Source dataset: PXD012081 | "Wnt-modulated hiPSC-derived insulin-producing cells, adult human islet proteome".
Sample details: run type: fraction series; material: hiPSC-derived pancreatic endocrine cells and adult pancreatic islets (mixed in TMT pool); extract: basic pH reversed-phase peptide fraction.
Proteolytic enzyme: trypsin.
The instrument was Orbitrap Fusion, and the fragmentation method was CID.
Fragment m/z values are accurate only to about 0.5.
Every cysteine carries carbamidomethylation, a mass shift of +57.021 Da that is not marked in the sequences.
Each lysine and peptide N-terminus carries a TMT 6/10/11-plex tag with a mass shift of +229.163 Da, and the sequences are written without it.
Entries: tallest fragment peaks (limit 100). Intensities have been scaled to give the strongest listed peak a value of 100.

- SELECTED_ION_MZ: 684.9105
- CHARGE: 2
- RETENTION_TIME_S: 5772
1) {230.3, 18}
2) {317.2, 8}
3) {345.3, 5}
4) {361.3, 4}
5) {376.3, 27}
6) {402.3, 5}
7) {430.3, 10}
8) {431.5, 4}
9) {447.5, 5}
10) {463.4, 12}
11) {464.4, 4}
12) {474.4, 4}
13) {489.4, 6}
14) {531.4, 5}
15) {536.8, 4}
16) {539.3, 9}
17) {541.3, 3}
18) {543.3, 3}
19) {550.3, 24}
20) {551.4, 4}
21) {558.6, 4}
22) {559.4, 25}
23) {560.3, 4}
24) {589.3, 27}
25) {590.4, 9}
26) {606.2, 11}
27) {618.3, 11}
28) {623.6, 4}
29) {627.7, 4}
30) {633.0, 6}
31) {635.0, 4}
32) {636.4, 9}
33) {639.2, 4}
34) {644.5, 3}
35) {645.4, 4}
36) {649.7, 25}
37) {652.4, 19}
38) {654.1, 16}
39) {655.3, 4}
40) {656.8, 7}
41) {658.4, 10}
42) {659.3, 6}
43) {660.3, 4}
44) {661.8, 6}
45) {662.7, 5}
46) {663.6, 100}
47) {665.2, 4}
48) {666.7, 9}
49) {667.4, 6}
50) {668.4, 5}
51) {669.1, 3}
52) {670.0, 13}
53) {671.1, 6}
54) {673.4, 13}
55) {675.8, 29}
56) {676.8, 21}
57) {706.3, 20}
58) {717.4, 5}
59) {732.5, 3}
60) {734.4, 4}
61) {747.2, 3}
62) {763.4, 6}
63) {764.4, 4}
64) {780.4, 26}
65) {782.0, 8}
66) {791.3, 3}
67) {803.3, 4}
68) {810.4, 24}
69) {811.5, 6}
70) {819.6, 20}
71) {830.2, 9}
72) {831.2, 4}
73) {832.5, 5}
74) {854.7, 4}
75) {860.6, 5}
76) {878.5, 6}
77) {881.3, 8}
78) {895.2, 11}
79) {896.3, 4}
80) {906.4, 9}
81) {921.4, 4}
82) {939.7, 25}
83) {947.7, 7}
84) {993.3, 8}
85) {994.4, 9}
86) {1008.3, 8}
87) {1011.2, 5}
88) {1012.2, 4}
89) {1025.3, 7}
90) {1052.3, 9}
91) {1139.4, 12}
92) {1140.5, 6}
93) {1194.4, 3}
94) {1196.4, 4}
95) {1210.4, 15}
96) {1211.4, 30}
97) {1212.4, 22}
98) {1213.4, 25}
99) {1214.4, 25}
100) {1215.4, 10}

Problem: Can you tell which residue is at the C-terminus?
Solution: Lysine, written K.

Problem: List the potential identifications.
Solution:
  SIEFLSSK - 0.99

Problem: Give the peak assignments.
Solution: [(317.2, "b1"), (376.3, "y1"), (402.3, "a2"), (430.3, "b2"), (463.4, "y2"), (464.4, "y2 M+1"), (531.4, "a3"), (541.3, "b3-18"), (550.3, "y3"), (551.4, "y3 M+1"), (559.4, "b3"), (560.3, "b3 M+1"), (645.4, "y4-18"), (663.6, "y4"), (675.8, "precursor-18(2+)"), (706.3, "b4"), (810.4, "y5"), (811.5, "y5 M+1"), (819.6, "b5"), (906.4, "b6"), (939.7, "y6")]

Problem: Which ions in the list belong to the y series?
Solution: y1, y2, y3, y4, y5 and y6.

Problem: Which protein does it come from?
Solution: 5-taurinomethyluridine-[tRNA] synthase subunit MTO1, mitochondrial (MTO1, Q9Y2Z2), residues 545 to 552.

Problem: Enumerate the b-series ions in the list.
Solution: b1, b2, b3, b4, b5 and b6.